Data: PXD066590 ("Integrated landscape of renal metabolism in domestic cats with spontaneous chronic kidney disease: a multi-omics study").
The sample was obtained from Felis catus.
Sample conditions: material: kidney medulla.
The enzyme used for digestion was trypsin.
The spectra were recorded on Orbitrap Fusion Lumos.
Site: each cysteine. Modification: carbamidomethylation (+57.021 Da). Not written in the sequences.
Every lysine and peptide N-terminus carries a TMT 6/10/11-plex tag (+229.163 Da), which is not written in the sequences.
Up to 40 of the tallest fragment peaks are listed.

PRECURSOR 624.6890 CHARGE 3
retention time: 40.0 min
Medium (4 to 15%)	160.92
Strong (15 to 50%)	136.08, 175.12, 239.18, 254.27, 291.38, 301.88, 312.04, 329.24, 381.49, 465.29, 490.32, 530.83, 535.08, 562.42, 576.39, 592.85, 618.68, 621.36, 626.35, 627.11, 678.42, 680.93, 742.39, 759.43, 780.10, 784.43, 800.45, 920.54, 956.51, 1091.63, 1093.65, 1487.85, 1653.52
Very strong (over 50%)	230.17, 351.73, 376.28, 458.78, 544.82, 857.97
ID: KDVDTAYMNK - 99%
Mods: only the fixed ones | Calculated mass: 1871.0431 Da | Error: +1.1 ppm | Share of listed intensity explained: 46% | Cleavages seen: 6 of 9 | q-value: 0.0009 | Observed mass: 1871.045 Da
Identified fragments:
intact tag	230.17
b4++	458.78
b2++	351.73
y1	376.28
b6++	544.82
b7++	626.35
p-H2O+++	618.68
y2	490.32
y4	784.43
y6	956.51
y3	621.36
Y immonium	136.08